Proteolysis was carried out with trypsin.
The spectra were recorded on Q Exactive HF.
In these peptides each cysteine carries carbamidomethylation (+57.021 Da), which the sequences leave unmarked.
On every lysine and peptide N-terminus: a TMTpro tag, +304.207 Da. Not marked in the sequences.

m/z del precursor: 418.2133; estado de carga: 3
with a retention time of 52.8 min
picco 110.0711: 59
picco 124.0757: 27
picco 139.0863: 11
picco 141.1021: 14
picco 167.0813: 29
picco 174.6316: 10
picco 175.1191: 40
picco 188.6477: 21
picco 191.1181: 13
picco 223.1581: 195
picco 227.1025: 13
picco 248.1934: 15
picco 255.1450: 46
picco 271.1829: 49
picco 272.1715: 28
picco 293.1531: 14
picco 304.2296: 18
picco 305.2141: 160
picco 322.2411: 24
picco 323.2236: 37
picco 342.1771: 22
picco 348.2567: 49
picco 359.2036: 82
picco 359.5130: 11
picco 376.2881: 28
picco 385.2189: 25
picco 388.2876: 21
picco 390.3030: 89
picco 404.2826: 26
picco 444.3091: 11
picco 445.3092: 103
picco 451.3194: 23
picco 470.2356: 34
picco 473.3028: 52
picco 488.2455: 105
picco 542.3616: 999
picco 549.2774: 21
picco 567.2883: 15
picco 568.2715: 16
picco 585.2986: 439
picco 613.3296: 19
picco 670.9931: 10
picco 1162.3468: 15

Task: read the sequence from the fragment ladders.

Precursor neutral mass is 1251.618 Da (m/z 418.2133, charge state 3+).

The y series is read from the C-terminus and starts from water plus a proton (19.018):
y1 175.1191: +156.1013 = R
y2 272.1715: +97.0524 = P
y3 359.2036: +87.0321 = S
y4 488.2455: +129.0419 = E
y5 585.2986: +97.0531 = P
Taking the last y ion from MH+ leaves 667.33 = a gap of unknown composition

Together the steps give (667.33 Da)PESPR, with each open stretch written as its mass.

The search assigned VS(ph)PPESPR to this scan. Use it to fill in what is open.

- (tmtpro)-VS(ph)P: calculated 667.327, observed 667.33
Total: 1251.619 Da calculated, 1251.618 Da from the precursor.

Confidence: 0.99
What each peak is: 175.1191 is y1 | 272.1715 is y2 | 359.2036 is y3 | 488.2455 is y4 | 585.2986 is y5 | 293.1531 is y5++ | 404.2826 is b1 | 255.1450 is y2-NH3 | 342.1771 is y3-NH3 | 470.2356 is y4-H2O | 567.2883 is y5-H2O | 568.2715 is y5-NH3 | 473.3028 is b2-H3PO4 | 376.2881 is a1 | 305.2141 is tag ion